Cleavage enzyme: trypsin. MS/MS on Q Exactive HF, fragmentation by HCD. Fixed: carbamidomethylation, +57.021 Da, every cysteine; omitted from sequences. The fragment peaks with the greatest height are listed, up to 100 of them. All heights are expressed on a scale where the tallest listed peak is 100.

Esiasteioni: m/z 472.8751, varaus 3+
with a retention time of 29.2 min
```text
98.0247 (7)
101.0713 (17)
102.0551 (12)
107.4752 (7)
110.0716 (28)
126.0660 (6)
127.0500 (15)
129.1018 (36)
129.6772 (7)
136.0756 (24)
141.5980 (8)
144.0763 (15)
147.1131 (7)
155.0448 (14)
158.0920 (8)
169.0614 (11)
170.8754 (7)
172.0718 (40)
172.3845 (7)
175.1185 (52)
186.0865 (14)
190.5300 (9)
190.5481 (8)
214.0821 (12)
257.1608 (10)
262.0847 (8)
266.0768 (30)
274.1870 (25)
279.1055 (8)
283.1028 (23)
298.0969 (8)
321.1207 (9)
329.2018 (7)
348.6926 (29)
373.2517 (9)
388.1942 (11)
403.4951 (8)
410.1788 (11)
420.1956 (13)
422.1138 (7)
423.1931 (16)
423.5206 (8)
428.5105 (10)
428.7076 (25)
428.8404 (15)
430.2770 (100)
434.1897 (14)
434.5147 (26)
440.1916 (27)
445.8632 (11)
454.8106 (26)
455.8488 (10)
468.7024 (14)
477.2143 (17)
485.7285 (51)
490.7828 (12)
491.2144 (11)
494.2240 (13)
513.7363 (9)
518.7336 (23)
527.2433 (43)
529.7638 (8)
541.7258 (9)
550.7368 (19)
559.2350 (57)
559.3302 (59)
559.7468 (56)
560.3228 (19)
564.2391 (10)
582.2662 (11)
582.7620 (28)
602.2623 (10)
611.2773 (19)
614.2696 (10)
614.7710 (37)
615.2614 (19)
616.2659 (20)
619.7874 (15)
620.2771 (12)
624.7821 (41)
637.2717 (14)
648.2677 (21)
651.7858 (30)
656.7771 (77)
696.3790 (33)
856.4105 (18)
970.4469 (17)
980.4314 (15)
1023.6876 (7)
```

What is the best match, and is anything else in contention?
NGQM[+15.9949]NCHEGVVR (99%)

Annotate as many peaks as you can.
y4 (430.2770); y1 (175.1185); y8 2+ (485.7285); b2 (172.0718); y6 (696.3790); y11 2+ (651.7858); y6 2+ (348.6926); imm. H (110.0716); y7 2+ (428.7076); y2 (274.1870); b3-NH3 (283.1028); y9-NH3 2+ (550.7368); y7 (856.4105); y8-NH3 2+ (477.2143); y8 (970.4469); imm. Q (101.0713); y11-CH4SO 2+ (619.7874); a2 (144.0763); b2-NH3 (155.0448); y7-NH3 2+ (420.1956); imm. E (102.0551); y10-H2O 2+ (614.2696); y2-NH3 (257.1608); y3 (373.2517); y1-NH3 (158.0920); internal M[+15.9949]NC (422.1138)

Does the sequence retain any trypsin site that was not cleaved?
None present.